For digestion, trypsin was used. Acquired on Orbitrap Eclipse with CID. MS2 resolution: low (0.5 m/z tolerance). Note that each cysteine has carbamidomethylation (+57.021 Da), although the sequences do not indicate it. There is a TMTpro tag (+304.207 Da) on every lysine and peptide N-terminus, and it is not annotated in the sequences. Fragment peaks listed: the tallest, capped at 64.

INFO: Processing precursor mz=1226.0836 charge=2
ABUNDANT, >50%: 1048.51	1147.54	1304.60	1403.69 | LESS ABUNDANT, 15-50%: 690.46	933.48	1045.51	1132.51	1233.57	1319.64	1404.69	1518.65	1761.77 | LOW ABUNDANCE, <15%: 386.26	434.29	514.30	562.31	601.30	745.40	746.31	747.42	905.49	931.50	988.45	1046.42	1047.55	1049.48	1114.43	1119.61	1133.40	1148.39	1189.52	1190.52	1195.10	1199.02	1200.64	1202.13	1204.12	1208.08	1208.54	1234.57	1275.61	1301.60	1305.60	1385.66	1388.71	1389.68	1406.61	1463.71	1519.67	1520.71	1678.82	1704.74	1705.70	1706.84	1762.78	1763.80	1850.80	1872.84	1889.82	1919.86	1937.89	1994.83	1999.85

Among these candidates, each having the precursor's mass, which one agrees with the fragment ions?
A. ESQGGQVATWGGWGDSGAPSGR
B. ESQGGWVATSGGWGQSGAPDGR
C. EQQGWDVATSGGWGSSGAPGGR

C, namely EQQGWDVATSGGWGSSGAPGGR. How many b and y ions does each candidate match? 4 for A, 4 for B and 31 for C.

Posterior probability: 99%
Ions assigned: 386.26 (y4+) | 514.30 (y6+) | 601.30 (y7+) | 745.40 (y9+) | 931.50 (y10+) | 988.45 (y11+) | 1045.51 (y12+) | 1132.51 (y13+) | 1233.57 (y14+) | 1304.60 (y15+) | 1403.69 (y16+) | 1518.65 (y17+) | 1704.74 (y18+) | 1761.77 (y19+) | 1889.82 (y20+) | 434.29 (b1+) | 562.31 (b2+) | 690.46 (b3+) | 747.42 (b4+) | 933.48 (b5+) | 1048.51 (b6+) | 1147.54 (b7+) | 1319.64 (b9+) | 1406.61 (b10+) | 1463.71 (b11+) | 1520.71 (b12+) | 1706.84 (b13+) | 1763.80 (b14+) | 1850.80 (b15+) | 1937.89 (b16+) | 1994.83 (b17+) | 1114.43 (y13-H2O+) | 1385.66 (y16-H2O+) | 1872.84 (y20-NH3+) | 1999.85 (y21-H2O+) | 1200.64 (b8-H2O+) | 1301.60 (b9-H2O+) | 1388.71 (b10-H2O+) | 1919.86 (b16-H2O+) | 905.49 (a5+) | 1119.61 (a7+) | 1190.52 (a8+) | 1678.82 (a13+) | 746.31 (y9+ isotope) | 1046.42 (y12+ isotope) | 1049.48 (b6+ isotope) | 1133.40 (y13+ isotope) | 1148.39 (b7+ isotope) | 1234.57 (y14+ isotope) | 1305.60 (y15+ isotope) | 1404.69 (y16+ isotope) | 1519.67 (y17+ isotope) | 1705.70 (y18+ isotope) | 1762.78 (y19+ isotope)